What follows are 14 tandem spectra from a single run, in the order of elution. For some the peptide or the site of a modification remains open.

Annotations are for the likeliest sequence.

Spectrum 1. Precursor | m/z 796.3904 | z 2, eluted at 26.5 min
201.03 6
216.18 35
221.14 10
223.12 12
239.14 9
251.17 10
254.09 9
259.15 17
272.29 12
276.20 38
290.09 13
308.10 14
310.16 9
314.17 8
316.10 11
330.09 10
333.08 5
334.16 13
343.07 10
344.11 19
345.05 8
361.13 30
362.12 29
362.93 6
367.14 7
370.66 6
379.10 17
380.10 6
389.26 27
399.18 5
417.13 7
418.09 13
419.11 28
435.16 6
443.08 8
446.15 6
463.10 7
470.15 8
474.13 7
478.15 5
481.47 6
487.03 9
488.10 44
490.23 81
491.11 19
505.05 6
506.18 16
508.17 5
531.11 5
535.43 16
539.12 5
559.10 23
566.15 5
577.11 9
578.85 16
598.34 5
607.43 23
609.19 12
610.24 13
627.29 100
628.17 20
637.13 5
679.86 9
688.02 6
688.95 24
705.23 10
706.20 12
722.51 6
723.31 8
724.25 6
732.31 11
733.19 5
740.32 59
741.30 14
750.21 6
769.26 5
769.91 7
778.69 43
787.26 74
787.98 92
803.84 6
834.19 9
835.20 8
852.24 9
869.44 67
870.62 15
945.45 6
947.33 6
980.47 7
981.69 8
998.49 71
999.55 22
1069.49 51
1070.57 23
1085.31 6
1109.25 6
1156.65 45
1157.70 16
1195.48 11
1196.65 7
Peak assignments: 276.20 y2 +TR | 389.26 y3 +I | 490.23 y4 +T | 627.29 y5 +H | 740.32 y6 +I | 869.44 y7 +E | 998.49 y8 +E | 1069.49 y9 +A | 535.43 y9^2+ | 1156.65 y10 +S | 578.85 y10^2+ | 607.43 y11^2+ +G | 688.95 y12^2+ +Y | 732.31 y13^2+ +S | 216.18 b2 +QS | 379.10 b3 +Y | 723.31 b7 | 852.24 b8 +E | 259.15 y2-NH3 | 980.47 y8-H2O | 361.13 b3-H2O | 418.09 b4-H2O | 419.11 b4-NH3 | 506.18 b5-NH3 | 577.11 b6-NH3 | 705.23 b7-H2O | 706.20 b7-NH3 | 947.33 b9-H2O | 566.15 a6 | 787.26 prec-H2O^2+ | 491.11 y4 M+1 | 628.17 y5 M+1 | 741.30 y6 M+1 | 870.62 y7 M+1 | 999.55 y8 M+1 | 1070.57 y9 M+1 | 1157.70 y10 M+1
Peptide matches:
1. QSYGSAEEIHTITR, probability 99%
Monoisotopic mass: 1590.7638 Da; Bonds covered: 12 of 13

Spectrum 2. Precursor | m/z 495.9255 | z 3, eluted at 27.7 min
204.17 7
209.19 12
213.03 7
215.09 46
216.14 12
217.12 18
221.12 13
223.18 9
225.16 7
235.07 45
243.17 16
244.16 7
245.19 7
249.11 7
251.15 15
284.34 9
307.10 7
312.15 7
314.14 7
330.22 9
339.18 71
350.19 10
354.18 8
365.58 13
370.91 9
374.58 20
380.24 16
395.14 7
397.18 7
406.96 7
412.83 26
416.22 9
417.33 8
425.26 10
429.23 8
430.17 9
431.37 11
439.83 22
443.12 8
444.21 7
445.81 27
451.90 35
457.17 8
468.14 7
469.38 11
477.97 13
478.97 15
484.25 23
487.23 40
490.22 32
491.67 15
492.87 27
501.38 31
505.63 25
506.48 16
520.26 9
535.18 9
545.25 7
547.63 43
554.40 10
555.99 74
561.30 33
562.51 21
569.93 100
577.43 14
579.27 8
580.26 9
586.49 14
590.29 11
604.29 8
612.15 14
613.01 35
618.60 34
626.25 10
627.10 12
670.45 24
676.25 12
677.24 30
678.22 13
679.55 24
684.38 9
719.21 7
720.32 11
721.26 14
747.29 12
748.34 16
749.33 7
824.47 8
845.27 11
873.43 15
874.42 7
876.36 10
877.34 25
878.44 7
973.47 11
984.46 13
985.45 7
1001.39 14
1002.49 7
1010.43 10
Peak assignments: 235.07 y2 +TD | 747.29 y6 | 586.49 y10^2+ | 679.55 y11^2+ +W | 429.23 b3 +KWN | 215.09 b3^2+ | 1001.39 b8 | 501.38 b8^2+ | 569.93 b9^2+ +H | 626.25 b10^2+ +L | 677.24 b11^2+ +T | 217.12 y2-H2O | 451.90 b7^2+ or b11^3+ | 490.22 prec-H2O^3+ | 1002.49 b8 M+1
Peptide matches:
1. KWNRPGYVHLTD, probability 99%
Monoisotopic mass: 1484.7524 Da; Bonds covered: 8 of 11

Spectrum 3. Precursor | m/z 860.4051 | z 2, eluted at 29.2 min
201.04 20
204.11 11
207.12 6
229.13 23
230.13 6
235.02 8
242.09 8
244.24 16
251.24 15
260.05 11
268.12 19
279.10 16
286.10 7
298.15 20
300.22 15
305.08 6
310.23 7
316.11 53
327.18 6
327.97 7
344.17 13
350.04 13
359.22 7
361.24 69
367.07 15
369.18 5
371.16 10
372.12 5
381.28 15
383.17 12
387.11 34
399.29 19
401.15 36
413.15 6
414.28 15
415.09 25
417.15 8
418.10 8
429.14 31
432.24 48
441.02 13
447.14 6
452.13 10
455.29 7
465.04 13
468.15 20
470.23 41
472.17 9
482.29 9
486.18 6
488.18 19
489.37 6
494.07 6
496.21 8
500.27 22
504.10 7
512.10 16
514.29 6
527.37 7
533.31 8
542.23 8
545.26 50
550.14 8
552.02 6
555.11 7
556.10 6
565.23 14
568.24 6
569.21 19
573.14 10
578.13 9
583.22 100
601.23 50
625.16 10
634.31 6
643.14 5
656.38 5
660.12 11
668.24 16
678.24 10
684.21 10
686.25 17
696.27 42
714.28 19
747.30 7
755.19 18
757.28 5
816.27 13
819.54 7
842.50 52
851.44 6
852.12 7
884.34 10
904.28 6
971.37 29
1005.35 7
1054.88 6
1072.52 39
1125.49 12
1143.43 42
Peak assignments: 244.24 y2 +PK | 381.28 y3 +H | 656.38 y5 +M(+15.99)Q | 757.28 y6 +T | 1005.35 y8 +TF | 816.27 b7 | 327.18 b3-H2O | 327.97 b3-NH3 | 569.21 b5-H2O | 851.44 prec-H2O^2+
Peptide matches:
1. QTDLEQTFTM(+15.99)QHPK, probability 90%
Monoisotopic mass: 1718.7934 Da; Bonds covered: 6 of 13

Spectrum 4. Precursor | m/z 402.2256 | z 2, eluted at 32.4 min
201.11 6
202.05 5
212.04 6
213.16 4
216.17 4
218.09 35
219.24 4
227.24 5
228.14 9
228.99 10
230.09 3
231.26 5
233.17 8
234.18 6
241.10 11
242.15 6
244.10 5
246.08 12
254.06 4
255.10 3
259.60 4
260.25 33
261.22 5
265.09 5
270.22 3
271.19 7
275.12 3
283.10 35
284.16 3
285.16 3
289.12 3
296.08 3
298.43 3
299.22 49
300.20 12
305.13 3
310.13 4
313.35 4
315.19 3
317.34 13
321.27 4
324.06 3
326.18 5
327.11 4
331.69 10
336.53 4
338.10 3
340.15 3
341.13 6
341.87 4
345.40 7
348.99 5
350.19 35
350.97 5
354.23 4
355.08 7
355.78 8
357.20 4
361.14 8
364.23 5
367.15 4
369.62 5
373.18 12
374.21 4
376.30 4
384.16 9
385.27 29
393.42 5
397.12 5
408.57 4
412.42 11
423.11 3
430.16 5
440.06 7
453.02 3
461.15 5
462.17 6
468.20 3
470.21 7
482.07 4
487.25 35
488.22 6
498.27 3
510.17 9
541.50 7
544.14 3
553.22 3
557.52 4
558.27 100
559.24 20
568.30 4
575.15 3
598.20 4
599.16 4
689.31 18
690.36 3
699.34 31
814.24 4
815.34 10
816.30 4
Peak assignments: 260.25 y2 +LK | 373.18 y3 +L | 487.25 y4 +N | 558.27 y5 +A | 689.31 y6 +M | 246.08 b2 +NM | 544.14 b5 +ANL | 228.14 b2-H2O | 228.99 b2-NH3 | 218.09 a2 | 289.12 a3 | 374.21 y3 M+1 | 488.22 y4 M+1 | 559.24 y5 M+1 | 690.36 y6 M+1
Peptide matches:
1. NMANLLK, probability 95%
Monoisotopic mass: 802.4371 Da; Bonds covered: 5 of 6

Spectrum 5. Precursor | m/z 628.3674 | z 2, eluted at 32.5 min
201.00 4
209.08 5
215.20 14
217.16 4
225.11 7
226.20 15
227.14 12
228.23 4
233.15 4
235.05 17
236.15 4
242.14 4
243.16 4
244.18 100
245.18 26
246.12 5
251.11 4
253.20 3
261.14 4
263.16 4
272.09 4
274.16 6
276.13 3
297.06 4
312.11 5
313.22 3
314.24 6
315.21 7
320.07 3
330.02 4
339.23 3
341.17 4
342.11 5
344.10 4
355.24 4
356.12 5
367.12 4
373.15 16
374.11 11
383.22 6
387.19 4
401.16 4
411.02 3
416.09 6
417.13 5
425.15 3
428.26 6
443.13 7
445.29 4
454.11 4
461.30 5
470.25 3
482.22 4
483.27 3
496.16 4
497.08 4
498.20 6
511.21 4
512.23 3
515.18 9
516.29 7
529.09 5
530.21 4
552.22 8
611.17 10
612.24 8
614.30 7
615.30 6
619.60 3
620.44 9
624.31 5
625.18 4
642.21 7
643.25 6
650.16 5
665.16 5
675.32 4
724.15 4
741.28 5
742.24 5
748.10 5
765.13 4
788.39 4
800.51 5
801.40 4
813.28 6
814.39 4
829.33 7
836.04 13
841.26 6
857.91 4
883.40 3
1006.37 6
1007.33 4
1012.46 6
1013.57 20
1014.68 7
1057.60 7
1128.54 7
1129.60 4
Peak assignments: 244.18 y2 +PK | 416.09 y4 +GD | 515.18 y5 +V | 315.21 b3 +KAD | 428.26 b4 +L | 1012.46 b10 | 226.20 y2-H2O | 341.17 y3-H2O | 297.06 b3-H2O | 511.21 b5-H2O | 624.31 b6-H2O
Peptide matches:
1. KADLTIVVGDPK, probability 99%
Monoisotopic mass: 1254.7184 Da; Bonds covered: 5 of 11

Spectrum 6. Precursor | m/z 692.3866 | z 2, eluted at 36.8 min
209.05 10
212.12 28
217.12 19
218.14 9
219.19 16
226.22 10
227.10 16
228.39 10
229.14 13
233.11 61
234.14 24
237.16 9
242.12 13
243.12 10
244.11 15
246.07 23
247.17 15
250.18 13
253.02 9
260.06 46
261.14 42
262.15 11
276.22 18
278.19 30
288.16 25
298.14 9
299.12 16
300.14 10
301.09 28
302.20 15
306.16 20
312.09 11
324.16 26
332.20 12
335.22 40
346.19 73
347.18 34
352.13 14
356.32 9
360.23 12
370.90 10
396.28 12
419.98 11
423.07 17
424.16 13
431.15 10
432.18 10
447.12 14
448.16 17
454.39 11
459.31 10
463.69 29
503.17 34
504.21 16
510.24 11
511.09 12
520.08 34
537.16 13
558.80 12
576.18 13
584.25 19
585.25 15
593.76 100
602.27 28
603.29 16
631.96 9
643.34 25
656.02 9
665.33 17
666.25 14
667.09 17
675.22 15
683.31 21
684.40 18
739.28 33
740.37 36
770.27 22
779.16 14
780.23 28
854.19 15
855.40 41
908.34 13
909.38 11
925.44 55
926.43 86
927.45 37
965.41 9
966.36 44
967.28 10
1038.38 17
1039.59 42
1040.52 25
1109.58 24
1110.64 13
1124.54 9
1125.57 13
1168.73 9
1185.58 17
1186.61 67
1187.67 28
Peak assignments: 260.06 y2 +LK | 503.17 y4 +NE | 602.27 y5 +V | 739.28 y6 +H | 925.44 y8 +AD | 1038.38 y9 +I | 520.08 y9^2+ | 1185.58 y10 +F | 593.76 y10^2+ | 346.19 b3 +VVF | 459.31 b4 +I | 1124.54 b10 | 242.12 y2-H2O | 908.34 y8-NH3 | 584.25 y5-H2O or y10-H2O^2+ | 683.31 prec-H2O^2+
Peptide matches:
1. VVFIADHVNELK, probability 99%
Monoisotopic mass: 1382.7558 Da; Bonds covered: 7 of 11

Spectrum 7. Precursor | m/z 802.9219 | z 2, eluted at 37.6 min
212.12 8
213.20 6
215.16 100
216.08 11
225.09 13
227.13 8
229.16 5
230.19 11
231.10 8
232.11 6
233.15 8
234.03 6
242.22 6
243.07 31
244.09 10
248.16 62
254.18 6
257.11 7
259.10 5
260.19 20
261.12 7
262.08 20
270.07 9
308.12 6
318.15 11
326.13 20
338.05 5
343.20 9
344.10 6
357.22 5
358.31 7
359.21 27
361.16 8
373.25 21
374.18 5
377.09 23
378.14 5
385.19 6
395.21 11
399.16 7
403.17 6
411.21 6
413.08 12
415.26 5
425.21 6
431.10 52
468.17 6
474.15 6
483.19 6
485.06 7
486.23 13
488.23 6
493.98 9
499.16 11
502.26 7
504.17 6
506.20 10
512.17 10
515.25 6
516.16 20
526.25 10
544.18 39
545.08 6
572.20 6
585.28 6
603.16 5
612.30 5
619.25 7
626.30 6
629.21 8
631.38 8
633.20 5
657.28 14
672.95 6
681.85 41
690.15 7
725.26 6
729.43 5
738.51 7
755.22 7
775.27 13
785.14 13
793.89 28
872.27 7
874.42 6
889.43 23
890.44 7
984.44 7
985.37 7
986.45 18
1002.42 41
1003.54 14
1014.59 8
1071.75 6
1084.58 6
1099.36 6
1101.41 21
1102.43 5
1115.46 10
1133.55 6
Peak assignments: 248.16 y2 +TK | 377.09 y3 +E | 506.20 y4 +E | 619.25 y5 +L | 775.27 y6 +R | 889.43 y7 +N | 1002.42 y8 +I | 1101.41 y9 +V | 631.38 y10^2+ +C(+57.02) | 681.85 y11^2+ +T | 243.07 b2 +EI | 504.17 b4 +TC(+57.02) | 603.16 b5 +V | 986.45 b8 +INR | 359.21 y3-H2O | 488.23 y4-H2O | 984.44 y8-H2O | 1084.58 y9-NH3 | 225.09 b2-H2O | 326.13 b3-H2O | 486.23 b4-H2O | 585.28 b5-H2O | 215.16 a2 | 793.89 prec-H2O^2+ | 378.14 y3 M+1 | 890.44 y7 M+1 | 1003.54 y8 M+1 | 1102.43 y9 M+1
Peptide matches:
1. EITC(+57.02)VINRLEETK, probability 99%
Monoisotopic mass: 1603.8240 Da; Bonds covered: 10 of 12

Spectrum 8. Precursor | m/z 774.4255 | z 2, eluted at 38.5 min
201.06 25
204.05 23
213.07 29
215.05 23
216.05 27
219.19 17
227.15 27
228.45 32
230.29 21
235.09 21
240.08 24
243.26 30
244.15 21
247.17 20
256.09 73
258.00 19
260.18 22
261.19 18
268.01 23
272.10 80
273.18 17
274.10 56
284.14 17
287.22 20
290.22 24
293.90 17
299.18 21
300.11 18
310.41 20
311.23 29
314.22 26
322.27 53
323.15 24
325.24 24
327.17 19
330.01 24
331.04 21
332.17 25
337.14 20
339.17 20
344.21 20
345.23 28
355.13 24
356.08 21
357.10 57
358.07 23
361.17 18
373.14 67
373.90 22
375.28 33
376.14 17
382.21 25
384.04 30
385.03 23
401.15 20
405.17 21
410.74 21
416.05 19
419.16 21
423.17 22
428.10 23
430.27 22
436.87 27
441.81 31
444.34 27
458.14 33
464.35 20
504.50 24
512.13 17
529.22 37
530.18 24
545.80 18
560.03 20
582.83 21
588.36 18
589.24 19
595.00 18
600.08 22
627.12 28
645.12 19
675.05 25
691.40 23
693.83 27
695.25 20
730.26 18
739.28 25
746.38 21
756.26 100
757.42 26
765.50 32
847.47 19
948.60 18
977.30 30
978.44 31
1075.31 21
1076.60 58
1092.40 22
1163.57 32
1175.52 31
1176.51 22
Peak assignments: 423.17 y3 +FEK | 978.44 y8 | 1092.40 y9 +N | 1163.57 y10 +A | 272.10 b3 +AAE | 405.17 y3-H2O | 746.38 y6-H2O | 765.50 prec-H2O^2+
Peptide matches:
1. AAEIANTLVNKFEK, probability 55%
2. other, probability 45%

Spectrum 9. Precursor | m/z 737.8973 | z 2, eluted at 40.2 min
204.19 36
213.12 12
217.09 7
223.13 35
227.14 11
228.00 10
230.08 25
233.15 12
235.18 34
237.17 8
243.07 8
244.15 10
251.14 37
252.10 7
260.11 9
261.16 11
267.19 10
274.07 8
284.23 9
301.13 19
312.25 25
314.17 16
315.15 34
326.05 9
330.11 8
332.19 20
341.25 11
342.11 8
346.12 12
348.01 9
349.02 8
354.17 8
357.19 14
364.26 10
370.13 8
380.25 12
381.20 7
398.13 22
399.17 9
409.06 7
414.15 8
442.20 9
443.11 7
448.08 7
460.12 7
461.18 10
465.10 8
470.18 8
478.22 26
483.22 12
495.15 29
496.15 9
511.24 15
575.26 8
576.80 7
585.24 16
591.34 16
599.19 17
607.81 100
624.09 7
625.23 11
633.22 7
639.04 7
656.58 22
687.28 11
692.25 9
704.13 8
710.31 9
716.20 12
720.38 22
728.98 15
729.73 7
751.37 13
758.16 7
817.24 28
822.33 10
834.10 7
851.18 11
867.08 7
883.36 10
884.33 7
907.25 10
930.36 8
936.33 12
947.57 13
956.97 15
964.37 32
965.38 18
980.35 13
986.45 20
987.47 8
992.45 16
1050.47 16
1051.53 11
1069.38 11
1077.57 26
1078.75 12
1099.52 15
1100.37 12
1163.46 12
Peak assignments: 274.07 y2 +VR | 478.22 y4 +GM(+15.99) | 591.34 y5 +L | 751.37 y6 +C(+57.02) | 822.33 y7 +A | 936.33 y8 +N | 1050.47 y9 +N | 1163.46 y10 +L | 639.04 y11^2+ +I | 312.25 b3 +VVI | 461.18 y4-NH3 | 284.23 a3 | 728.98 prec-H2O^2+ | 1051.53 y9 M+1
Peptide matches:
1. VVILNNAC(+57.02)LGM(+15.99)VR, probability 90%
Monoisotopic mass: 1473.7796 Da; Bonds covered: 9 of 12

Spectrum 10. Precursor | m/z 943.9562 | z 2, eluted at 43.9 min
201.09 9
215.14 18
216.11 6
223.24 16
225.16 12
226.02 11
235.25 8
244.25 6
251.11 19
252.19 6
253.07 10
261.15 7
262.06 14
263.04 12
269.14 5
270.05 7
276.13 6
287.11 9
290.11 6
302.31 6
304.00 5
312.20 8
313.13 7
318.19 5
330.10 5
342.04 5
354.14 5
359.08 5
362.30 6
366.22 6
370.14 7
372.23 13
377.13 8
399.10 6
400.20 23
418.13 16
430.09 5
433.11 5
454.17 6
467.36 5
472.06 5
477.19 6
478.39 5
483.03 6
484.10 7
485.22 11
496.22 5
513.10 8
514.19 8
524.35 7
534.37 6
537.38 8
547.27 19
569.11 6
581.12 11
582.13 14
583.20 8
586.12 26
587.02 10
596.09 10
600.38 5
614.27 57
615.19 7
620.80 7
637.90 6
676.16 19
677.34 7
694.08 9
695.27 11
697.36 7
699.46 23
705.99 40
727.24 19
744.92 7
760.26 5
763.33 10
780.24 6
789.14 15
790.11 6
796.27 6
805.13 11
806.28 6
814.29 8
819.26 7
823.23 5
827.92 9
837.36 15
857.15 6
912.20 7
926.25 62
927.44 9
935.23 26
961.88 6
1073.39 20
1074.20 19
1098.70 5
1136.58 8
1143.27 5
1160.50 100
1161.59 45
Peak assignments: 304.00 y2 +ER | 418.13 y3 +N | 547.27 y4 +E | 676.16 y5 +E | 789.14 y6 +I | 926.25 y7 +H | 1073.39 y8 +F | 1160.50 y9 +S | 705.99 y11^2+ +HI | 763.33 y12^2+ +D | 215.14 b2 +TL | 362.30 b3 +F | 477.19 b4 +D | 614.27 b5 +H | 727.24 b6 +I | 814.29 b7 +S | 287.11 y2-NH3 | 400.20 y3-H2O | 596.09 b5-H2O | 796.27 b7-H2O | 586.12 a5 | 615.19 b5 M+1 | 677.34 y5 M+1 | 790.11 y6 M+1 | 927.44 y7 M+1 | 1161.59 y9 M+1
Peptide matches:
1. TLFDHISFHIEENER, probability 99%
Monoisotopic mass: 1885.8959 Da; Bonds covered: 12 of 14

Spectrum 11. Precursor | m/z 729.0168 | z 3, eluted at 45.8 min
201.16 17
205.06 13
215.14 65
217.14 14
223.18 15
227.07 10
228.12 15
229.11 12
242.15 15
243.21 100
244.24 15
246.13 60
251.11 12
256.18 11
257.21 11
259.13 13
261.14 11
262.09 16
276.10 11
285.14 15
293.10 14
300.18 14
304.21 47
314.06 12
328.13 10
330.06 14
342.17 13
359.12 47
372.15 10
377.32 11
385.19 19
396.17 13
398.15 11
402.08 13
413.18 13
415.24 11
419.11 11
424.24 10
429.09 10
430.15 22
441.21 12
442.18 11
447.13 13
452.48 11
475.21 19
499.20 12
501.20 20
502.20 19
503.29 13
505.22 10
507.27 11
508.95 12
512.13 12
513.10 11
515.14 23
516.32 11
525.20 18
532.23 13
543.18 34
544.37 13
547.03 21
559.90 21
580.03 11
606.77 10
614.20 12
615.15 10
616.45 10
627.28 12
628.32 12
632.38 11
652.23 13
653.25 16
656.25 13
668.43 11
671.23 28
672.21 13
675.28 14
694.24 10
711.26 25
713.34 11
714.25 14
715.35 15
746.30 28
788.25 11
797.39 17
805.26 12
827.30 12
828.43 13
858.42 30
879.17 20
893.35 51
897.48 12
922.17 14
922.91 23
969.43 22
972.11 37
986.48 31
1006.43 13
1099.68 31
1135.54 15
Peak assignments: 304.21 y2 +ER | 419.11 y3 +D | 675.28 y5 +QK | 746.30 y6 +A | 893.35 y7 +F | 1006.43 y8 +L | 1135.54 y9 +E | 668.43 y11^2+ +AE | 797.39 y13^2+ +EE | 879.17 y14^2+ +Y | 972.11 y16^2+ +VS | 243.21 b2 +IE | 342.17 b3 +V | 429.09 b4 +S | 215.14 a2 | 314.06 a3
Peptide matches:
1. IEVSYEEAEELFAQKDER, probability 99%
Monoisotopic mass: 2184.0223 Da; Bonds covered: 12 of 17

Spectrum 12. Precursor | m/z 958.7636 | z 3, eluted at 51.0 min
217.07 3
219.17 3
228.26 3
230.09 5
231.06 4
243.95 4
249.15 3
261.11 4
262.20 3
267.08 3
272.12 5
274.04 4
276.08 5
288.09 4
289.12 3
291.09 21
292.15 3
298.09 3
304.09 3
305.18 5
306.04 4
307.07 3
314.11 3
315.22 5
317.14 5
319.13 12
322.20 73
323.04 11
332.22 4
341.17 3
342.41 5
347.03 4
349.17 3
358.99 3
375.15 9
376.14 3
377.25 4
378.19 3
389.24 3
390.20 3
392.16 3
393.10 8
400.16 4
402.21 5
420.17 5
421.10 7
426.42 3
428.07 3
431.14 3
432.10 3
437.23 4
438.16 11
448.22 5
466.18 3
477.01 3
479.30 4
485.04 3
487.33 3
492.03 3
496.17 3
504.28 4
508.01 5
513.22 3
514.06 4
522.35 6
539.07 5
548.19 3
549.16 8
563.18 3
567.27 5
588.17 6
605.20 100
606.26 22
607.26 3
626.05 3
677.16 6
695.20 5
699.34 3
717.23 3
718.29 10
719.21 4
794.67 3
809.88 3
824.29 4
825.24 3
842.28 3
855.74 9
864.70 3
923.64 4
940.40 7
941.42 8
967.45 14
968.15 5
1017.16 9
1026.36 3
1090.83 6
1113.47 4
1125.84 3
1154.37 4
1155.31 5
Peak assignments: 322.20 y2 +FR | 437.23 y3 +D | 605.20 y5 +PA | 718.29 y6 +I | 1113.47 y10 | 967.45 y17^2+ | 1017.16 y18^2+ +V | 319.13 b4 | 466.18 b5 +F | 567.27 b6 +T | 695.20 b8 +GA | 842.28 b9 +F | 941.42 b10 +V | 291.09 a4 | 438.16 a5 | 719.21 y6 M+1
Peptide matches:
1. GGGFFTGAFVGMQC(+57.02)QDTSGNHIPADFR, probability 99%
Monoisotopic mass: 2873.2650 Da; Bonds covered: 11 of 26

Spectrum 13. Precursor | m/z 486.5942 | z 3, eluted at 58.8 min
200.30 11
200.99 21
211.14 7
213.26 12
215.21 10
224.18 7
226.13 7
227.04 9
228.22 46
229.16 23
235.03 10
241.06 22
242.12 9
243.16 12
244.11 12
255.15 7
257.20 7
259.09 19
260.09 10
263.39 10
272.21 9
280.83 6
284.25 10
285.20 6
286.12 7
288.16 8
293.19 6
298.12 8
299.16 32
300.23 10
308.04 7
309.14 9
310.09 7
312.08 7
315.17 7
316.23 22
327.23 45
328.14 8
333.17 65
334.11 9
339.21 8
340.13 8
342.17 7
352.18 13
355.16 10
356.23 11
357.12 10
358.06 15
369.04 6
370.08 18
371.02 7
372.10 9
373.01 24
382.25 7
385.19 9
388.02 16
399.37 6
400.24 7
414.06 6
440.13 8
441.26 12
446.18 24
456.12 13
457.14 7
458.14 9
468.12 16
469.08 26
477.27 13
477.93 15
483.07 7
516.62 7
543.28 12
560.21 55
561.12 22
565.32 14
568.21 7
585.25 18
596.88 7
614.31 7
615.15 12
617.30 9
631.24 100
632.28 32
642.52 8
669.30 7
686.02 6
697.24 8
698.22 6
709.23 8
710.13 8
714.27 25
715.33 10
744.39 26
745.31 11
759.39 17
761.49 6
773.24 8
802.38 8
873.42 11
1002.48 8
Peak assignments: 333.17 y2 +WK | 446.18 y3 +I | 560.21 y4 +N | 631.24 y5 +A | 744.39 y6 +L | 373.01 y6^2+ | 873.42 y7 +E | 1002.48 y8 +E | 228.22 b2 +NL | 327.23 b3 +V | 456.12 b4 +E | 585.25 b5 +E | 714.27 b6 +E | 315.17 y2-H2O | 543.28 y4-NH3 | 614.31 y5-NH3 | 211.14 b2-NH3 | 309.14 b3-H2O | 568.21 b5-NH3 | 299.16 a3 | 561.12 y4 M+1 | 632.28 y5 M+1 | 715.33 b6 M+1 | 745.31 y6 M+1
Peptide matches:
1. NLVEEELANIWK, probability 99%
Monoisotopic mass: 1456.7562 Da; Bonds covered: 9 of 11

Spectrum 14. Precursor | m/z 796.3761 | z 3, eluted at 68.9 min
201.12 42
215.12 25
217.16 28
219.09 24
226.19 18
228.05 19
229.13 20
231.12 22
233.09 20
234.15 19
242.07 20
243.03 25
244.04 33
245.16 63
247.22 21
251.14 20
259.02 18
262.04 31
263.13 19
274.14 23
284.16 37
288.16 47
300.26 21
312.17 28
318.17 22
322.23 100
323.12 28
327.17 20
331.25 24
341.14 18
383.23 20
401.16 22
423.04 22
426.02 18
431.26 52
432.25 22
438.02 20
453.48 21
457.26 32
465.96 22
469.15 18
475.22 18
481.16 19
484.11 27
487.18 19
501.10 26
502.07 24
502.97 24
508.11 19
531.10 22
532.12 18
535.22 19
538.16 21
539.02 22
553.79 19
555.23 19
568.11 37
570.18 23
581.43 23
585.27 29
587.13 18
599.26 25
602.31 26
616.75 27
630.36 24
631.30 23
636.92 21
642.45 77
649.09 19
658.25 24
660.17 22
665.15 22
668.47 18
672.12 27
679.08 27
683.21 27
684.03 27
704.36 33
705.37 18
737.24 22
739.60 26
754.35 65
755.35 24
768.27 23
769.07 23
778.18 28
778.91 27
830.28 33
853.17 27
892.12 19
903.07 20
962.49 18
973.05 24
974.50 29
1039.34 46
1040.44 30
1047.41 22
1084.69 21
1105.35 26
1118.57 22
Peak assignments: 322.23 y2 +FR | 568.11 y4 +MD | 683.21 y5 +D | 754.35 y6 +A | 1039.34 y8 +WV | 642.45 y10^2+ +PM(+15.99) | 892.12 y15^2+ | 288.16 b3 +TGE | 401.16 b4 +L | 201.12 b4^2+ | 704.36 b7 +FGV | 383.23 b4-H2O | 705.37 b7 M+1 | 755.35 y6 M+1 | 1040.44 y8 M+1
Peptide matches:
1. TGELFGVTDALPM(+15.99)WVADMDFR, probability 99%
Monoisotopic mass: 2386.0974 Da; Bonds covered: 10 of 20

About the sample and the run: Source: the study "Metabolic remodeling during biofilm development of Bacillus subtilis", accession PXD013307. The sample material stems from Bacillus subtilis subsp. subtilis NCIB 3610 = ATCC 6051 = DSM 10. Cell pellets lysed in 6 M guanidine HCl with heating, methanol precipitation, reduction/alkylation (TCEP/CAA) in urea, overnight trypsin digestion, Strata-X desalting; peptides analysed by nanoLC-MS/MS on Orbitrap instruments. Protein digestion was performed with trypsin. Fragmented using HCD. The fragment scans are low resolution (about ±0.5 m/z).